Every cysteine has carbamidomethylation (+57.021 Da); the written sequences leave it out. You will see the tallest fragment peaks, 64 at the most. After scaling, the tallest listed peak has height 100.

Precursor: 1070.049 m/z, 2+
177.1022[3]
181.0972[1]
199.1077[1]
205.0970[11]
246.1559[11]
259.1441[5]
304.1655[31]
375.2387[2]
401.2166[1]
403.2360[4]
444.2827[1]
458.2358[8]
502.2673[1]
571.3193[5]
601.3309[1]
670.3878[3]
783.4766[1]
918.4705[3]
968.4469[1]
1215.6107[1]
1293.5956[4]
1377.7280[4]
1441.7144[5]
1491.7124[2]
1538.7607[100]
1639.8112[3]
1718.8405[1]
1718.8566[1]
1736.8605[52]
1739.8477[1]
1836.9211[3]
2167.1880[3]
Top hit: GFVVPTPPECNSAIVLPDAR
How sure: 99%
Explained intensity: 90%; Protein: Uncharacterized protein (NEMVEDRAFT_v1g247592, A7SV43); Protein positions: 803-822; Species: Nematostella vectensis; Residues the ladder does not order: G1-F2, P8-E9, C10-A13, P17-D18, A19-R20
Annotated peaks:
mz,ion
246.1559,y2
458.2358,y4
571.3193,y5
670.3878,y6
783.4766,y7
1215.6107,y11
1441.7144,y13
1538.7607,y14
1639.8112,y15
1736.8605,y16
918.4705,y17^2+
205.0970,b2
304.1655,b3
403.2360,b4
601.3309,b6
1718.8566,y16-18
177.1022,a2
375.2387,a4
181.0972,int(PT-18)
199.1077,int(PT)

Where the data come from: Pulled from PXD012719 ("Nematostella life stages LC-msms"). The sample derives from Nematostella vectensis. Protein digestion was performed with trypsin. Instrument = Q Exactive. Peaks come from MaxQuant's processed lists, in which most multiply charged fragments are given as 1+.